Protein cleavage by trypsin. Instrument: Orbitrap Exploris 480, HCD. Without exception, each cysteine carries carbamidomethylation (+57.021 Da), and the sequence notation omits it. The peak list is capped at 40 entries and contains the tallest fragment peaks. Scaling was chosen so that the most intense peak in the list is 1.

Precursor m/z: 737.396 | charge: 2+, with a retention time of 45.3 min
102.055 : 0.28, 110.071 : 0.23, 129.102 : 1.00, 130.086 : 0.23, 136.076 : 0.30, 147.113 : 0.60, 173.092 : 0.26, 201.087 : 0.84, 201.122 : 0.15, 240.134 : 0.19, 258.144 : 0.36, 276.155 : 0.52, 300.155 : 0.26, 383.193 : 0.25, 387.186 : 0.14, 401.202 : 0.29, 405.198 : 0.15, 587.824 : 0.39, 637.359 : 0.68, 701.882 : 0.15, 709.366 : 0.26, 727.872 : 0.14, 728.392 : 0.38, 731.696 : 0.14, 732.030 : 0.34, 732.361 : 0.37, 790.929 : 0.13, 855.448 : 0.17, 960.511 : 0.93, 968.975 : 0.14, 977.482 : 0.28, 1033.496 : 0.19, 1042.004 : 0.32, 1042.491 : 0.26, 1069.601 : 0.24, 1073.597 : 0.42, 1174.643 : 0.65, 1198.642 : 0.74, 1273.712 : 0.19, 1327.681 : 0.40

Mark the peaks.
147.113 [y1 +K]; 276.155 [y2 +E]; 405.198 [y3 +E]; 960.511 [y8]; 1073.597 [y9 +L]; 1174.643 [y10 +T]; 587.824 [y10 2+]; 1273.712 [y11 +V]; 637.359 [y11 2+]; 701.882 [y12 2+ +E]; 201.087 [b2 +AE]; 300.155 [b3 +V]; 401.202 [b4 +T]; 1069.601 [b10]; 1198.642 [b11 +E]; 1327.681 [b12 +E]; 129.102 [y1-H2O]; 130.086 [y1-NH3]; 258.144 [y2-H2O]; 387.186 [y3-H2O]; 383.193 [b4-H2O]; 173.092 [a2]; 728.392 [precursor-H2O 2+]; 201.122 [int. VT]; 102.055 [imm(E)]

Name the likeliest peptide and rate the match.
AEVTLGTRQLEEK
Match probability: 99%

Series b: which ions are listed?
b2, b3, b4, b10, b11 and b12.

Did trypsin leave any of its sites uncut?
The missed-cleavage count is 1, with no cut after R8.